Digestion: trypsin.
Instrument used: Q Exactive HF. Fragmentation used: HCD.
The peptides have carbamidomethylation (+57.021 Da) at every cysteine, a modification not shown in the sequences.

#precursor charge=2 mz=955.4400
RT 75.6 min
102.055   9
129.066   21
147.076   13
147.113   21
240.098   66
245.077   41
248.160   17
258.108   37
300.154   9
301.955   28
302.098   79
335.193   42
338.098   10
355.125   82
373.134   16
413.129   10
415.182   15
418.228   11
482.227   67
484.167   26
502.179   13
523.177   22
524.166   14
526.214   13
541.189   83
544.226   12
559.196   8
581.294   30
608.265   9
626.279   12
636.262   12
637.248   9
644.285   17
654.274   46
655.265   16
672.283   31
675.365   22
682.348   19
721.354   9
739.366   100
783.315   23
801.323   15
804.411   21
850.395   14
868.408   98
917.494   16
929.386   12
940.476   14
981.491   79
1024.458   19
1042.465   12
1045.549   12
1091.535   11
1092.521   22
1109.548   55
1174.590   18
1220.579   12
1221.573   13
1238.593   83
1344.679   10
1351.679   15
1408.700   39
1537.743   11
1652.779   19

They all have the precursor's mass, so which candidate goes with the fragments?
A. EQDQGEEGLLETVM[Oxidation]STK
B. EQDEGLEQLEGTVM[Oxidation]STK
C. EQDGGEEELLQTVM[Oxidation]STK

B fits best. Tally of matched b and y ions: 10 for A, 23 for B and 10 for C.

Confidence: 99%
Fragment annotation: 102.055 = a1, 147.113 = y1, 240.098 = b2-H2O, 245.077 = internal DE, 248.160 = y2, 258.108 = b2, 300.154 = internal EGL, 302.098 = internal DEG, 335.193 = y3, 355.125 = b3-H2O, 373.134 = b3, 415.182 = internal DEGL, 418.228 = y4-CH4SO, 482.227 = y4, 484.167 = b4-H2O, 502.179 = b4, 541.189 = b5-H2O, 559.196 = b5, 581.294 = y5, 644.285 = a6, 654.274 = b6-H2O, 672.283 = b6, 675.365 = y7-CH4SO, 682.348 = y6, 721.354 = y7-H2O, 739.366 = y7, 783.315 = b7-H2O, 801.323 = b7, 804.411 = y8-CH4SO, 850.395 = y8-H2O, 868.408 = y8, 917.494 = y9-CH4SO, 929.386 = b8, 981.491 = y9, 1024.458 = b9-H2O, 1042.465 = b9, 1045.549 = y10-CH4SO, 1091.535 = y10-H2O, 1092.521 = y10-NH3, 1109.548 = y10, 1174.590 = y11-CH4SO, 1220.579 = y11-H2O, 1221.573 = y11-NH3, 1238.593 = y11, 1351.679 = y12, 1408.700 = y13, 1537.743 = y14, 1652.779 = y15